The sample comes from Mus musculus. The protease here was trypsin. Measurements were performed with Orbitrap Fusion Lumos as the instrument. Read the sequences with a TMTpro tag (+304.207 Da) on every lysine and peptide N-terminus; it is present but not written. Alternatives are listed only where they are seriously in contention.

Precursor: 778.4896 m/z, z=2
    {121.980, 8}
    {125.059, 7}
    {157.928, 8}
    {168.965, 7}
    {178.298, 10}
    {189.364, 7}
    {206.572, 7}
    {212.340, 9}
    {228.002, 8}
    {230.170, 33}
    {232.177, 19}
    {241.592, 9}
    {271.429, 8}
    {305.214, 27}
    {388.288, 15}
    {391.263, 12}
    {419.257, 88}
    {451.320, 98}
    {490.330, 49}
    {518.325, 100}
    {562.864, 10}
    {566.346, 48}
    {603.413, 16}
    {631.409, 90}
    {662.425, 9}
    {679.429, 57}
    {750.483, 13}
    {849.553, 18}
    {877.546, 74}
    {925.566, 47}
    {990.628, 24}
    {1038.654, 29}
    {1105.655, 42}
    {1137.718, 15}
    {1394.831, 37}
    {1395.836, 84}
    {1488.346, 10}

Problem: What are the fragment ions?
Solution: 451.320 = y1 +K; 566.346 = y2 +D; 679.429 = y3 +I; 925.566 = y5 +FV; 1038.654 = y6 +I; 1137.718 = y7 +V; 419.257 = b1 +N; 518.325 = b2 +V; 631.409 = b3 +I; 877.546 = b5 +FV; 990.628 = b6 +I; 1105.655 = b7 +D; 391.263 = a1; 490.330 = a2; 603.413 = a3; 849.553 = a5; 305.214 = tag ion

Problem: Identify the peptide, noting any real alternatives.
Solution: NVIFVIDK
Chance of being right: 99%

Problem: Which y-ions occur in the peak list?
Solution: y1, y2, y3, y5, y6 and y7.

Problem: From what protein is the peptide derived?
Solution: Inter alpha-trypsin inhibitor, heavy chain 4 (Itih4, A6X935), residues 274 to 281; number of other genes with the same peptide: 1.

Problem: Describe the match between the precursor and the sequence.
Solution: We calculate m/z 778.4888, so the error is +1.0 ppm.

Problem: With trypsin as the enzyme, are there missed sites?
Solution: Missed sites: 0.